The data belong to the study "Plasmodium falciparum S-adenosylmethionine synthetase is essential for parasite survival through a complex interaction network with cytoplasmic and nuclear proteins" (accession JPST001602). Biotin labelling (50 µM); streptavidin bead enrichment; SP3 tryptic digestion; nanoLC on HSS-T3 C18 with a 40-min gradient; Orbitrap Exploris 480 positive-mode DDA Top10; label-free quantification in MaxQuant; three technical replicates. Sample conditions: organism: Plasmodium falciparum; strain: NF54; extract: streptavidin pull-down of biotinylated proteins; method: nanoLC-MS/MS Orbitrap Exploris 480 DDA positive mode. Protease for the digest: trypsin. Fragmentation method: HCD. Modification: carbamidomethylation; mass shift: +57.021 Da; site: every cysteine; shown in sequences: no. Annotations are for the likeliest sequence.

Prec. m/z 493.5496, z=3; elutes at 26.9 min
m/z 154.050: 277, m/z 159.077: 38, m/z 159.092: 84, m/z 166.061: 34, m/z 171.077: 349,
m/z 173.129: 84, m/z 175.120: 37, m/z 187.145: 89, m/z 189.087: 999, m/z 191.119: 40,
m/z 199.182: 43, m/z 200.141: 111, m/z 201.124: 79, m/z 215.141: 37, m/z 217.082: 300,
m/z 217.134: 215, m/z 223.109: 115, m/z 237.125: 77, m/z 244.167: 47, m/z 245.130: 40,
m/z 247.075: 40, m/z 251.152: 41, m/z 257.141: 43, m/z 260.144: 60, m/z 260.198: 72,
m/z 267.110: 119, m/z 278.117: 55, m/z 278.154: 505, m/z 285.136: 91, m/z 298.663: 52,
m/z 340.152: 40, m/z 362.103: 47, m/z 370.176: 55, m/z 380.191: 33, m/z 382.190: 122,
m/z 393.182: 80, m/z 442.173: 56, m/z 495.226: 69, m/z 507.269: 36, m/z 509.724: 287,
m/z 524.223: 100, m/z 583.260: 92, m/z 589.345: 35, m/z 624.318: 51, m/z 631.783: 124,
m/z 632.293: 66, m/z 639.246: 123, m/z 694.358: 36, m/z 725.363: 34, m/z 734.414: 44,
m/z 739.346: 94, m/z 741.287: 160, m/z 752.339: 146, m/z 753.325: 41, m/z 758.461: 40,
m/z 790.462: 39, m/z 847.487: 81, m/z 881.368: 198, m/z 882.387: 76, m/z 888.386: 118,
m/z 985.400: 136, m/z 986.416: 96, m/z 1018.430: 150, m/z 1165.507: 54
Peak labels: [(278.154, "y2"), (393.182, "y3"), (524.223, "y4"), (639.246, "y5"), (752.339, "y6"), (881.368, "y7"), (1018.430, "y8"), (509.724, "y8²⁺"), (1165.507, "y9"), (583.260, "y9²⁺"), (631.783, "y10²⁺"), (217.082, "b2"), (260.144, "y2-H2O"), (189.087, "a2"), (217.134, "int. PF-CO"), (245.130, "int. PF"), (247.075, "int. DM"), (257.141, "int. FH-CO"), (267.110, "int. HE"), (285.136, "int. FH"), (362.103, "int. DMD"), (382.190, "int. PFH"), (624.318, "int. PFHEI"), (739.346, "int. PFHEID")]
Proposed peptide: SEPFHEIDMDMK [very high, 99%]
Modifications: none
Chemical formula: C63H95N15O22S2
Mass error: +3.5 ppm
Bond coverage: 9 of 11
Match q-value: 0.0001
Precursor neutral mass: 1477.627 Da
Stretches of unproven order: S1-E2, M11-K12